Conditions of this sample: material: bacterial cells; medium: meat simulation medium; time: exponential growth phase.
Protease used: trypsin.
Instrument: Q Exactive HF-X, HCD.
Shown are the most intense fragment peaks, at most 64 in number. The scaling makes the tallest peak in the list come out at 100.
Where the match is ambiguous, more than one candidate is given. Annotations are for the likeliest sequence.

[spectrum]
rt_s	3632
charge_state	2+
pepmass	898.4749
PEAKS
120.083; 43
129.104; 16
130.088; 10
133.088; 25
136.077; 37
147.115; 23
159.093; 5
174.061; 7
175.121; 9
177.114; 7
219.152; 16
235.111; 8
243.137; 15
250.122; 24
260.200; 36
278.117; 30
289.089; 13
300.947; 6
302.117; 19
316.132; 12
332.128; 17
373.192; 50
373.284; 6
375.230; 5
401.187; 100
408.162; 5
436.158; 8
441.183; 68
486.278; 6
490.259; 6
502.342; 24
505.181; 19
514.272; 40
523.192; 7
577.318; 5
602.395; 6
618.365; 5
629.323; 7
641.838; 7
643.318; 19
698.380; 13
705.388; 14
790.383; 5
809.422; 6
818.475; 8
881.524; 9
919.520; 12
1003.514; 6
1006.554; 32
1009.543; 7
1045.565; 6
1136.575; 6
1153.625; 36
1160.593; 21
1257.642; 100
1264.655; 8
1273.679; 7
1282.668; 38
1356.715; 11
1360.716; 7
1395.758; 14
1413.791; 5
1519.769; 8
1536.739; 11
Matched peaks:
147.115: y1 +K
260.200: y2 +L
375.230: y3 +D
490.259: y4 +D
705.388: y6 +SK
818.475: y7 +L
919.520: y8 +T
1006.554: y9 +S
1153.625: y10 +F
577.318: y10++
1282.668: y11 +E
641.838: y11++
1395.758: y12 +I
698.380: y12++
302.117: b3 +FN(-17.03)G
401.187: b4 +V
514.272: b5 +I
643.318: b6 +E
790.383: b7 +F
1536.739: b14
129.104: y1-H2O
130.088: y1-NH3
1264.655: y11-H2O
373.192: a4
486.278: a5
235.111: int FS
243.137: int IE
120.083: Imm-F
Best hit: FN(-17.03)GVIEFSTLSKDDLK [70%]